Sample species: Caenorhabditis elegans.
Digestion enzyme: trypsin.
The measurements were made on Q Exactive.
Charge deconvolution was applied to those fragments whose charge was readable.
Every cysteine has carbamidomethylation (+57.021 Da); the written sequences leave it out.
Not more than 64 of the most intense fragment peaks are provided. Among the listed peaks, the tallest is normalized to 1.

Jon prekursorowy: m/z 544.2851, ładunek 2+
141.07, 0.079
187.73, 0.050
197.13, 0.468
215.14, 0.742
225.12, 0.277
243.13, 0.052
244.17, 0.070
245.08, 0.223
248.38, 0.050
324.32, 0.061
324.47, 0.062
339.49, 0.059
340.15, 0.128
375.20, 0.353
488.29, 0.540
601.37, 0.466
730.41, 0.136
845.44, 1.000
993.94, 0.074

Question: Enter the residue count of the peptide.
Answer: Residue count: 9.

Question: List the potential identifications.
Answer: ELDELLREA
ID confidence: 0.99
Close rivals: none

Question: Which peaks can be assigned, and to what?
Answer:
mz,ion
215.14,a2
225.12,b2-H2O
243.13,b2
245.08,int. DE
340.15,b3-H2O
375.20,y3
488.29,y4
601.37,y5
730.41,y6
845.44,y7

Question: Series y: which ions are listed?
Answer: y3, y4, y5, y6 and y7.

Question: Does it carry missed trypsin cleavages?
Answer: After R7; 1 in total.

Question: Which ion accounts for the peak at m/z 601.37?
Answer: The ion y5 accounts for m/z 601.37: the last 5 residues (LLREA), charge 1+.

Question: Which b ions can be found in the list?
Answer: b2.